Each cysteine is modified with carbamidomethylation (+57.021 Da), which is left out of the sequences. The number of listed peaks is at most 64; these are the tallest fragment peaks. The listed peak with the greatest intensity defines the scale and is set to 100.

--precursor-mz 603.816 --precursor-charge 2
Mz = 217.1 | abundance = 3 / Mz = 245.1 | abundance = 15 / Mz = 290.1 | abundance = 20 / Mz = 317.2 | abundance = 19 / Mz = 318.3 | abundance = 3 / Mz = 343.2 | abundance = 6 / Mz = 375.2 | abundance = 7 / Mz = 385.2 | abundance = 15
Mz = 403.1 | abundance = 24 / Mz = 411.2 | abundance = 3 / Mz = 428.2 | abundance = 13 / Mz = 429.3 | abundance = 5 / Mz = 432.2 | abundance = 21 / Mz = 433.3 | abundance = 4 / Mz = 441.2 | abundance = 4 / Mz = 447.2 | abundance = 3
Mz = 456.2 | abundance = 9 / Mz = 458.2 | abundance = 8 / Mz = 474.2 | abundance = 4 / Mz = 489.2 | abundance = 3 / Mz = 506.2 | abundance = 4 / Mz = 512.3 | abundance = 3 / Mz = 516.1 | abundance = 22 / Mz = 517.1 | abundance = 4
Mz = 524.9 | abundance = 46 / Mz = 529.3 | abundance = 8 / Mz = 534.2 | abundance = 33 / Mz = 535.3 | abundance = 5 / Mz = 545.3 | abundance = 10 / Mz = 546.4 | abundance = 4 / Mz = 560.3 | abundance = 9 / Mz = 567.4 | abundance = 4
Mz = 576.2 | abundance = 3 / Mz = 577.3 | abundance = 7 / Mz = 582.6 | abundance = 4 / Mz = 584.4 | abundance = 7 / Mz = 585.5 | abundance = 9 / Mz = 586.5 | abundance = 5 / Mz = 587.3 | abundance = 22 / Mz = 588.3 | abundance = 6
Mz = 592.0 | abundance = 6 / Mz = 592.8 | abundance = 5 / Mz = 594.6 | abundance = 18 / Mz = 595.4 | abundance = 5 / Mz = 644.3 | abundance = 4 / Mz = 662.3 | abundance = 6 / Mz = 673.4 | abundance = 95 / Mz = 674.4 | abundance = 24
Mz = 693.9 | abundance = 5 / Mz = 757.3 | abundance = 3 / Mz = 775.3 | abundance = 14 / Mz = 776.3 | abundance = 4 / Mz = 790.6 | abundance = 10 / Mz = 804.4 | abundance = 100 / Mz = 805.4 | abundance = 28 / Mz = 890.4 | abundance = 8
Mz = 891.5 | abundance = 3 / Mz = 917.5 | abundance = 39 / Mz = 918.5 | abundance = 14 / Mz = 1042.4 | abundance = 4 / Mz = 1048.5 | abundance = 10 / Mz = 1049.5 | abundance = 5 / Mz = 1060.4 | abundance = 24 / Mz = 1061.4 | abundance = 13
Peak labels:
317.2	y3
432.2	y4
545.3	y5
673.4	y7
804.4	y8
917.5	y9
1048.5	y10
524.9	y10^2
560.3	y11^2
290.1	b3
403.1	b4
534.2	b5
662.3	b7
775.3	b8
890.4	b9
1060.4	b11
584.4	y6-H2O
385.2	b4-H2O
516.1	b5-H2O
587.3	b6-H2O
644.3	b7-H2O
757.3	b8-H2O
1042.4	b11-H2O
375.2	a4
506.2	a5
577.3	a6
594.6	precursor-H2O^2
433.3	y4 iso1
517.1	b5-H2O iso1
535.3	b5 iso1
546.4	y5 iso1
588.3	b6-H2O iso1
674.4	y7 iso1
776.3	b8 iso1
805.4	y8 iso1
891.5	b9 iso1
918.5	y9 iso1
1049.5	y10 iso1
1061.4	b11 iso1
Rank 1: SAMLMAGLDGIK
Est. probability: 99%
Runners-up: nothing close
Modifications: none
Formula: C51H91N13O16S2
Calculated monoisotopic mass: 1205.6148 Da
Explained intensity: 83%
Bond coverage: 9 of 11
Observed mass: 1205.617 Da

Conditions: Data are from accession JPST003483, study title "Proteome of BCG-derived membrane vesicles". The sample is from Mycobacterium tuberculosis variant bovis BCG. Digestion was done with trypsin. The instrument used was LTQ Orbitrap Velos Pro. The fragment scans are low resolution (about ±0.5 m/z).